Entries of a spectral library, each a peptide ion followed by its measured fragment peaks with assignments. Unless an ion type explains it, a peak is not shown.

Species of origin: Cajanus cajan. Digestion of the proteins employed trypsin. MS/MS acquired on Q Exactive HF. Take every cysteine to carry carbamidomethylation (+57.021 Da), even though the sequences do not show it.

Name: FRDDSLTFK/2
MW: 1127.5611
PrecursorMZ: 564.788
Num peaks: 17
130.086 69 y1-NH3
147.113 88 y1
276.170 12 y2-H2O
287.150 22 b2-NH3
294.181 55 y2
395.229 13 y3
418.201 14 b7^2
534.231 60 b4
603.252 11 b5-H2O
621.263 61 b5
706.353 46 a6
734.348 58 b6
807.400 50 a7
817.384 100 b7-H2O
835.395 67 b7
954.469 78 a8
982.464 24 b8
Reliability: 99%

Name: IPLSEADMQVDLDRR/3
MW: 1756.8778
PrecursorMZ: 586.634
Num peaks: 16
166.114 12 y2^2
175.119 49 y1
183.149 66 a2
201.123 11 LS internal
211.144 27 b2
217.082 12 SE internal
331.220 41 y2
516.766 51 y8^2
541.321 12 y4-H2O
559.333 23 y4
609.798 21 y10^2
717.835 100 y12^2
756.400 10 y6-NH3
774.378 59 y13^2
822.905 11 y14^2
823.404 13 y14^2 M+1
Reliability: 99%

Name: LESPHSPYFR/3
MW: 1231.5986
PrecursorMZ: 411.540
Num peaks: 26
136.076 7 immonium Y
158.092 6 y1-NH3
175.119 28 y1
207.124 11 PH-CO internal
215.139 35 a2
225.098 24 HS internal
235.119 48 PH internal
243.134 10 b2
261.123 9 PY internal
304.141 16 SPH-H2O internal
305.161 11 y2-NH3
322.151 12 SPH internal
322.188 9 y2
394.696 35 y6-H2O^2
403.700 16 y6^2
443.222 8 y7-H2O^2
452.227 12 y7^2
485.251 12 y3
551.258 4 y9-H2O^2
565.276 7 y4-NH3
582.303 93 y4
651.328 15 y5-H2O
669.335 100 y5
788.386 6 y6-H2O
806.394 37 y6
903.446 11 y7
Reliability: 99%